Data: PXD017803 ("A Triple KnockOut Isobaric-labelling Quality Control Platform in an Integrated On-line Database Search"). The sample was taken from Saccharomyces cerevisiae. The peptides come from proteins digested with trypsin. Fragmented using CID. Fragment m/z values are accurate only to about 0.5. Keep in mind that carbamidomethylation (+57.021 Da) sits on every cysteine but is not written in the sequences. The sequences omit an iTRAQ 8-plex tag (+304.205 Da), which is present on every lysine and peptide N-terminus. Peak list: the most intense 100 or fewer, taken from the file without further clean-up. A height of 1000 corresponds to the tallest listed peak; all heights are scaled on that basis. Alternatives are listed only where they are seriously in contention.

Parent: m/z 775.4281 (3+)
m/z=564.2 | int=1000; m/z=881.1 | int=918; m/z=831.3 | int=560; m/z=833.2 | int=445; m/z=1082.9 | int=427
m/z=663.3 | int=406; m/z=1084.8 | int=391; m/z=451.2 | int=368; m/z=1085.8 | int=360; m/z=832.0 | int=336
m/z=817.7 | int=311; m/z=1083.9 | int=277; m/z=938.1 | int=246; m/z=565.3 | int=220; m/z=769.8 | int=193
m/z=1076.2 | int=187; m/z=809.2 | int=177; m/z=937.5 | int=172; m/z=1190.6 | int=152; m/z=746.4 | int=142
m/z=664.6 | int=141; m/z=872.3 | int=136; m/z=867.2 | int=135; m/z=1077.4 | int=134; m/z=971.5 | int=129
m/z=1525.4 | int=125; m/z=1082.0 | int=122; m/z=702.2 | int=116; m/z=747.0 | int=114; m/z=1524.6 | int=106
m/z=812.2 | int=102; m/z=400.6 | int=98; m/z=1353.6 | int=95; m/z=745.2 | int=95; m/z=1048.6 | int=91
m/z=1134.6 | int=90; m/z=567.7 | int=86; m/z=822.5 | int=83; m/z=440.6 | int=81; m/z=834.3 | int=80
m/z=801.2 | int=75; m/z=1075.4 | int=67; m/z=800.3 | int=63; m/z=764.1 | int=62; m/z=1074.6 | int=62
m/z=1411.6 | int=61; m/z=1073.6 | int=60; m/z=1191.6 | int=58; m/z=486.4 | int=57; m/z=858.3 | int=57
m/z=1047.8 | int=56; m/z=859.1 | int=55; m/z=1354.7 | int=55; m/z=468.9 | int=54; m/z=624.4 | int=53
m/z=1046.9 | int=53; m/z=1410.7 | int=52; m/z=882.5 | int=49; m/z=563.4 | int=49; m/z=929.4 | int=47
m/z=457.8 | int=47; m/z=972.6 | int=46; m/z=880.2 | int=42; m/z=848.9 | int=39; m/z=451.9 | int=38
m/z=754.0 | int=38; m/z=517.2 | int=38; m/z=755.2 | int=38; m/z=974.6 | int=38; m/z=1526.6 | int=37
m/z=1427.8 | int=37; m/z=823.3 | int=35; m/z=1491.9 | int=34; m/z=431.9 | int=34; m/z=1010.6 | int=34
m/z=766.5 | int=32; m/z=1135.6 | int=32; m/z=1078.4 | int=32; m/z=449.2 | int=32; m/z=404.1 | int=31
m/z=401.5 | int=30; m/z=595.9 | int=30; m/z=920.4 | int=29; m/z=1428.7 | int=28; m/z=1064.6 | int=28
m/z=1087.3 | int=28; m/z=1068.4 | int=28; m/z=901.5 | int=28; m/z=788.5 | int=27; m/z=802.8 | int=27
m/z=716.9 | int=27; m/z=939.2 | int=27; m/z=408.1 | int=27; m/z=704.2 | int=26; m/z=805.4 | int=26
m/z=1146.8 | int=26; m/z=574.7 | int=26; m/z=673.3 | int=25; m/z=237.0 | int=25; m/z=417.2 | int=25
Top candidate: PNGEMPFLYGNHVLK
Probability: 0.99
Molecular formula: C93[13C]14H166N26[15N]2O27S; Monoisotopic mass: 2323.2608 Da; Backbone bonds with an ion: 10 of 14; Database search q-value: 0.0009; Source protein: 60S ribosome subunit biogenesis protein NIP7 (NIP7, Q08962); Location: 101-115; Protein's organism: Saccharomyces cerevisiae; Residues the ladder does not order: P1-E4, P6-F7
Ion assignments: y(2) = 564.2, b(13)^2 = 881.1, b(12)^2 = 831.3, b(5) = 833.2, y(3) = 663.3, y(1) = 451.2, y(2)+i = 565.3, parent-H2O^3 = 769.8, b(14)^2 = 937.5, b(8) = 1190.6, y(10)^2 = 746.4, b(13)-NH3^2 or b(13)-H2O^2 = 872.3, y(6) = 971.5, b(4) = 702.2, b(11) = 1524.6, y(11)^2 = 812.2, y(4)^2 = 400.6, b(9) = 1353.6, y(7) = 1134.6, y(7)^2 = 567.7, b(12)-H2O^2 = 822.5, b(5)+i = 834.3, y(4) = 800.3, b(8)+i = 1191.6, b(9)+i = 1354.7, y(8)^2 = 624.4, b(10) = 1410.7, y(6)+i = 972.6, y(10) = 1491.9, y(7)+i = 1135.6, b(8)^2 = 595.9